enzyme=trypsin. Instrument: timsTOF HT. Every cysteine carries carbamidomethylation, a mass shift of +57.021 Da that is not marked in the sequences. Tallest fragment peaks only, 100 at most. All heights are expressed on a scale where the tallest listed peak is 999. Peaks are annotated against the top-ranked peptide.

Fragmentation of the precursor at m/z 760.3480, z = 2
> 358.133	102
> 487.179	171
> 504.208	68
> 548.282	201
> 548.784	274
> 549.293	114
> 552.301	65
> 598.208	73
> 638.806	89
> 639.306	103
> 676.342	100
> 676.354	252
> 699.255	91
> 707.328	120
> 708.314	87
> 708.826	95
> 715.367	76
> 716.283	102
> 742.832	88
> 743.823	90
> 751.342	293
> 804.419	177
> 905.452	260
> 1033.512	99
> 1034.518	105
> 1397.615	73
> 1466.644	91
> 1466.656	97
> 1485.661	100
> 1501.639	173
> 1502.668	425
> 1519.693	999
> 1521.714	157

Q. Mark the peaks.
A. 676.354: y6 | 804.419: y7 | 905.452: y8 | 1033.512: y9 | 638.806: y11 2+ | 358.133: b3 | 487.179: b4 | 716.283: b6 | 598.208: b5-NH3 | 699.255: b6-NH3 | 751.342: precursor-H2O 2+ | 1519.693: precursor | 639.306: y11 2+ isotope | 1034.518: y9 isotope

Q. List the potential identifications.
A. DQNEQTQGEELTK
ID confidence: firm, 99%

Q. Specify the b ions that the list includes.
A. b3, b4 and b6.

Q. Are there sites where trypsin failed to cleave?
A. No missed sites.